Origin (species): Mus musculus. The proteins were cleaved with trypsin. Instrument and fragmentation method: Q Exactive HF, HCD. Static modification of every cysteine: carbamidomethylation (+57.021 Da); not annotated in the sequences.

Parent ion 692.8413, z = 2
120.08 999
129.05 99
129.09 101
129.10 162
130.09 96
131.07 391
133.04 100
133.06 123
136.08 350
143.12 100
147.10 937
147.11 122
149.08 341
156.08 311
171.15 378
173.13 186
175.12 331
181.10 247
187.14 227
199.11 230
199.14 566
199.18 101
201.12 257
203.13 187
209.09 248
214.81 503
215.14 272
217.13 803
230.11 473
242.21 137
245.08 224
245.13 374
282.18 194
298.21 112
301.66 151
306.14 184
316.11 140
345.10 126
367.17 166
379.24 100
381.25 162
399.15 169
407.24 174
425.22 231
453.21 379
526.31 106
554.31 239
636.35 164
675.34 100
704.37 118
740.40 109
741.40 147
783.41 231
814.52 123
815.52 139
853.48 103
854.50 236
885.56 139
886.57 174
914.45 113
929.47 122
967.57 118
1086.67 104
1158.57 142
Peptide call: EPPFMFGVLHPN
ID confidence: confident, 99%
Other possibilities: n/a
Molecular formula: C66H93N15O16S
Error: +2.5 ppm
Cleavages seen: 7 of 11
Order not fixed by the main ion series: E1-P2, P3-F4, G7-L9
Interpreted peaks:
F immonium: 120.08
y1: 133.06
a2: 199.11
b2-H2O: 209.09
y2: 230.11
b3-H2O: 306.14
y3: 367.17
internal GVLH: 407.24
b4-H2O: 453.21
y6: 636.35
y7: 783.41
y8: 914.45
y10: 1158.57